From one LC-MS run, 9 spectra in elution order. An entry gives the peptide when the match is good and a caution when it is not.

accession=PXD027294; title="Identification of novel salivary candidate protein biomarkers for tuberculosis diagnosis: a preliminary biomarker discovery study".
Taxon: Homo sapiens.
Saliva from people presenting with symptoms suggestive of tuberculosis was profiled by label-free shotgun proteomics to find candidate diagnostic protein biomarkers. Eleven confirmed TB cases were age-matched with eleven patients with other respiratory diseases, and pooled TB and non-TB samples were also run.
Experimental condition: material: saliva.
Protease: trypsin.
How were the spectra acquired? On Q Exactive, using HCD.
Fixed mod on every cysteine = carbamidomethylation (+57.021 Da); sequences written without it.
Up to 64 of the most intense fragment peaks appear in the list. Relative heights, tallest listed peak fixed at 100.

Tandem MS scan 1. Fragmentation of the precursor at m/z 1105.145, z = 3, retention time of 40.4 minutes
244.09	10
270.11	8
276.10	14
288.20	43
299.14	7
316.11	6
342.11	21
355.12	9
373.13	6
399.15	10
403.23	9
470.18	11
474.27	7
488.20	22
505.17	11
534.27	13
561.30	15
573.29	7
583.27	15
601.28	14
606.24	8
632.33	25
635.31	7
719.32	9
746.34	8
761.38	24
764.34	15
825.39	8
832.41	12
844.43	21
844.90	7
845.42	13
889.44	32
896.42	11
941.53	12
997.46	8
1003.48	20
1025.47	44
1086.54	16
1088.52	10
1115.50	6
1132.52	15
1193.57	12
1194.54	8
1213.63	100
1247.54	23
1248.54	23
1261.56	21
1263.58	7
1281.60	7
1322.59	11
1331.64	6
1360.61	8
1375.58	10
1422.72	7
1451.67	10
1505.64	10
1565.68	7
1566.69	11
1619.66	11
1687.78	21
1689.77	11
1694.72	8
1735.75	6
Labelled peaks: {"288.20": "y2", "403.23": "y3", "474.27": "y4", "561.30": "y5", "632.33": "y6", "761.38": "y7", "832.41": "y8", "889.44": "y9", "1003.48": "y10", "1132.52": "y11", "1247.54": "y12", "1375.58": "y13", "1619.66": "y15", "825.39": "b8", "896.42": "b9", "1025.47": "b10", "1193.57": "b12", "1322.59": "b13", "1565.68": "b15", "1115.50": "y11-NH3", "355.12": "int(ENE-H2O)", "373.13": "int(ENE)", "534.27": "int(PHVAE)", "1248.54": "y12 13C", "1566.69": "b15 13C"}
Top hit: TAMSTPHVAEPAENEQDEQDENGAEASADLR via the M+1 peak
P(correct): 0.55
Competing matches: TAMSTPHVAEPAEN[+0.9840]EQDEQDENGAEASADLR 0.20; TAMSTPHVAEPAENEQ[+0.9840]DEQDENGAEASADLR 0.10

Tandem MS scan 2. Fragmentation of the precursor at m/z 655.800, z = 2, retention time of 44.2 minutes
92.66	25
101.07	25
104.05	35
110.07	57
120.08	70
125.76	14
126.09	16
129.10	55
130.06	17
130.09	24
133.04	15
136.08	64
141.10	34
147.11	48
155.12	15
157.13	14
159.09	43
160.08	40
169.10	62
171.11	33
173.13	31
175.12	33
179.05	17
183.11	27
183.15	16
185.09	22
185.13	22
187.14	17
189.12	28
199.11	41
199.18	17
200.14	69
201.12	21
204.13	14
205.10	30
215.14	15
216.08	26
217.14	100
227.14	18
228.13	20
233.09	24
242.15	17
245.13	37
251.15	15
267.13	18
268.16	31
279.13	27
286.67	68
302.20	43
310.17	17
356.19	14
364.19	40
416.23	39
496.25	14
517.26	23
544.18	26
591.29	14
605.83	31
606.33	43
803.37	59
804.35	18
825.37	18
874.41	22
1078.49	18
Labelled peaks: {"147.11": "y1", "591.29": "y5", "803.37": "y7", "874.41": "y8", "1078.49": "y10", "233.09": "b2", "129.10": "y1-H2O", "130.09": "y1-NH3", "205.10": "a2", "104.05": "immonium M", "120.08": "immonium F"}
Top hit: MTGFAPDTDDLK
P(correct): 0.85

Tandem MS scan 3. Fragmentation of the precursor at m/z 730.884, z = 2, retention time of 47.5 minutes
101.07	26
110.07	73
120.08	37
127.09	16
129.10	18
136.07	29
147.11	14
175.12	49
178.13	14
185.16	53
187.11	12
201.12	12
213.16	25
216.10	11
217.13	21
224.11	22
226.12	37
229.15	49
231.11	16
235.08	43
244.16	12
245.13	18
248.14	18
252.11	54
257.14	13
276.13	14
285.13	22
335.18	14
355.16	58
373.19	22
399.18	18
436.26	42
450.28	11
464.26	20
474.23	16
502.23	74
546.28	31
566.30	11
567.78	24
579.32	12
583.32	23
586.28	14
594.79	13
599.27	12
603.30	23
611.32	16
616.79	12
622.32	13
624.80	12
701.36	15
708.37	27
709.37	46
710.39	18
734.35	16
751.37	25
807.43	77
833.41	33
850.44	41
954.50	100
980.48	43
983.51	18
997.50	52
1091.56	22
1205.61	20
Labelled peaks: {"175.12": "y1", "622.32": "y4", "751.37": "y5", "850.44": "y6", "997.50": "y7", "567.78": "y8++", "624.80": "y9++", "213.16": "b2", "464.26": "b4", "611.32": "b5", "710.39": "b6", "734.35": "y5-NH3", "833.41": "y6-NH3", "980.48": "y7-NH3", "185.16": "a2", "436.26": "a4", "399.18": "int(NHF)", "110.07": "immonium H", "120.08": "immonium F"}
Top hit: LVNHFVEEFK[+43.0058]R
P(correct): 0.25

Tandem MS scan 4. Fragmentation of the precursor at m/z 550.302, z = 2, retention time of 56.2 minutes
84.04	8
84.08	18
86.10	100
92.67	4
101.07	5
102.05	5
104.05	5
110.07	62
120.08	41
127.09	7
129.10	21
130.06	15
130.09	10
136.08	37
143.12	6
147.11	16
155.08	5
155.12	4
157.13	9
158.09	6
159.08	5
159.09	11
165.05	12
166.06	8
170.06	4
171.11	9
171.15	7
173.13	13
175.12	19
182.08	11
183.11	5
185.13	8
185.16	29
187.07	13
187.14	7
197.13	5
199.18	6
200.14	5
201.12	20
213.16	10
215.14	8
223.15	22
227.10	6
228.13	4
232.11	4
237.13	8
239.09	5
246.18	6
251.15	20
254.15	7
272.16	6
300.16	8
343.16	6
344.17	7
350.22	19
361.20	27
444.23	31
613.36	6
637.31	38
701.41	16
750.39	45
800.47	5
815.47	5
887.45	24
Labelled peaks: {"175.12": "y1", "361.20": "y2", "637.31": "y4", "750.39": "y5", "887.45": "y6", "444.23": "y6++", "213.16": "b2", "350.22": "b3", "158.09": "y1-NH3", "344.17": "y2-NH3", "185.16": "a2", "223.15": "int(HL-CO)", "237.13": "int(VH)", "251.15": "int(HL)", "84.04": "immonium E-H2O", "86.10": "immonium L/I", "102.05": "immonium E", "110.07": "immonium H", "120.08": "immonium F", "159.09": "immonium W"}
Top hit: IVHLFEWR
P(correct): 0.95

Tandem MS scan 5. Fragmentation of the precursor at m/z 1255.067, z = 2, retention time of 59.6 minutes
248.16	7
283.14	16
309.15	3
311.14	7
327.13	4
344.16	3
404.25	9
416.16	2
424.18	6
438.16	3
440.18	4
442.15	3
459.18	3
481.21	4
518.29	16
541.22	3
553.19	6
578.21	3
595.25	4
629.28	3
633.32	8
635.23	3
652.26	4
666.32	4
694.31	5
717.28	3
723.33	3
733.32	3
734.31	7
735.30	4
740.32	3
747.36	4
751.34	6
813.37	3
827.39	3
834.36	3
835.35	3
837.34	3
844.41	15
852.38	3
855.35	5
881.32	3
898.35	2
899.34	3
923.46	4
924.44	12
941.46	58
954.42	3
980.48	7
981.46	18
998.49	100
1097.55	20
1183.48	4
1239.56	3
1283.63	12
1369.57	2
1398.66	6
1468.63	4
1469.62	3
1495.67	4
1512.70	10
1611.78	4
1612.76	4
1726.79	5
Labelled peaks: no assignments
Top hit: unassigned

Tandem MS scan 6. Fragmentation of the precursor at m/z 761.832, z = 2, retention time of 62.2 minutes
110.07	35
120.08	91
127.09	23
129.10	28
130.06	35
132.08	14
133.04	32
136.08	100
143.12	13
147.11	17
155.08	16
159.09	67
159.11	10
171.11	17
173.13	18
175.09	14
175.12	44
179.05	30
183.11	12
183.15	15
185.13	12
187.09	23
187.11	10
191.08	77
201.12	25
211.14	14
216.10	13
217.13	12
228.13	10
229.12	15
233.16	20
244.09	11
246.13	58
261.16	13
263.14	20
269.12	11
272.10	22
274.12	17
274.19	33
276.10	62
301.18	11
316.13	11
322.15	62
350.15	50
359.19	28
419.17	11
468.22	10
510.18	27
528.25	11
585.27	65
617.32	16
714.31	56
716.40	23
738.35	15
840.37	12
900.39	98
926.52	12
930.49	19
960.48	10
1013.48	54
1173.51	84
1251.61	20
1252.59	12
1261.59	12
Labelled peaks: {"175.12": "y1", "528.25": "y5", "585.27": "y6", "714.31": "y7", "900.39": "y8", "1013.48": "y9", "1173.51": "y10", "350.15": "b2", "510.18": "b3", "322.15": "a2", "133.04": "immonium C(cam)", "136.08": "immonium Y", "159.09": "immonium W"}
Top hit: YWCLWEGAQN[-17.0265]GR
P(correct): 0.45
Competing matches: YWCLWEGAQ[-17.0265]NGR 0.25
Too few site-determining ions to place the modification firmly.

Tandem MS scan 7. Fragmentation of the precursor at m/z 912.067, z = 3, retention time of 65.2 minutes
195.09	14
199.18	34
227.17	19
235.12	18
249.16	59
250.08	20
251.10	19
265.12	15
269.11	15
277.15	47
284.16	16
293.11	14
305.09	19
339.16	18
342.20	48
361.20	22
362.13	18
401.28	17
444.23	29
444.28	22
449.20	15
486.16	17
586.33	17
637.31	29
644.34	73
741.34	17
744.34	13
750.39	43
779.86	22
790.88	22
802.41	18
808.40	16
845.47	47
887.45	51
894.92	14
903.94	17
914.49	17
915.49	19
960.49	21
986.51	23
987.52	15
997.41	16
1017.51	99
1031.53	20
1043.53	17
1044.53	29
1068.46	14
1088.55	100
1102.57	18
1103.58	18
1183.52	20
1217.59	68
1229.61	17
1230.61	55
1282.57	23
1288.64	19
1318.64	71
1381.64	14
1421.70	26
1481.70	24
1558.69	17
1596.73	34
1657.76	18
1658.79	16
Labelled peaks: {"269.11": "y2", "486.16": "y4", "277.15": "b2", "744.34": "b13++", "1558.69": "b14", "779.86": "b14++", "251.10": "y2-H2O", "249.16": "a2"}
Top hit: IYVDAVINHMCGNAVSAGTSSTCGSY
P(correct): 0.60

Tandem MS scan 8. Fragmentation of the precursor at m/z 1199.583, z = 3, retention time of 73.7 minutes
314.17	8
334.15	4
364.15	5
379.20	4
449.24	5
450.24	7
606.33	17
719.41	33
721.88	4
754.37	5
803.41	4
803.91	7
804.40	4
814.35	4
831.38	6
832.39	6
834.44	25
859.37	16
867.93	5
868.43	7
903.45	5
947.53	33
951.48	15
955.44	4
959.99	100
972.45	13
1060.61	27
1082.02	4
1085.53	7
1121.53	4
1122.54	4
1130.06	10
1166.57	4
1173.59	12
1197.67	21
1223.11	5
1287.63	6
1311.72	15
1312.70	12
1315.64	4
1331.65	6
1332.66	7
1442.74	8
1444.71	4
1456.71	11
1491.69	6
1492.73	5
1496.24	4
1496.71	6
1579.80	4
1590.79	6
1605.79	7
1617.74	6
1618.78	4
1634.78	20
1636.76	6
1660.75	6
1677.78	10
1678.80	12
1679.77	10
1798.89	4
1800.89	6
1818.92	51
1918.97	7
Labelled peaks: no assignments
Top hit: no confident match

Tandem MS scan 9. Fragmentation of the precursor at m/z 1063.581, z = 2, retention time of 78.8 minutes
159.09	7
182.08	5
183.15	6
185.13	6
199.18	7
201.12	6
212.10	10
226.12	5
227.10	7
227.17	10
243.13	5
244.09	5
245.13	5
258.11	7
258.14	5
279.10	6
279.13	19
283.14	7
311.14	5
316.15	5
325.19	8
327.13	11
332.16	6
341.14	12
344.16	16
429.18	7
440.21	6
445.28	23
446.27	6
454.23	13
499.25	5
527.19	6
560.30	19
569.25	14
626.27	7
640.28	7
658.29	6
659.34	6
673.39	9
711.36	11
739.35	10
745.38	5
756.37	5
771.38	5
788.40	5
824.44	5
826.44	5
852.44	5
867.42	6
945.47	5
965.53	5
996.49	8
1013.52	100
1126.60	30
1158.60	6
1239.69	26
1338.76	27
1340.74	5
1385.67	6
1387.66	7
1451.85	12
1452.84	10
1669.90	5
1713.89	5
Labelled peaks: {"445.28": "y4", "560.30": "y5", "673.39": "y6", "1013.52": "y9", "1126.60": "y10", "1239.69": "y11", "1338.76": "y12", "1451.85": "y13", "1669.90": "y15", "344.16": "b3", "788.40": "b7", "258.14": "y2-NH3", "996.49": "y9-NH3", "212.10": "b2-NH3", "327.13": "b3-NH3", "440.21": "b4-NH3", "658.29": "b6-NH3", "771.38": "b7-NH3", "199.18": "int(LL-CO)", "201.12": "int(LS)", "227.17": "int(LL)", "243.13": "int(EI)", "244.09": "int(NE)", "316.15": "int(DLS)", "325.19": "int(LPN)", "332.16": "int(LSM)", "341.14": "int(PNE)", "454.23": "int(LPNE)", "569.25": "int(PNEID)", "626.27": "int(PNEIDG)"}
Top hit: GK[+43.0058]DLSMIVLLPNEIDGLQK
P(correct): 0.90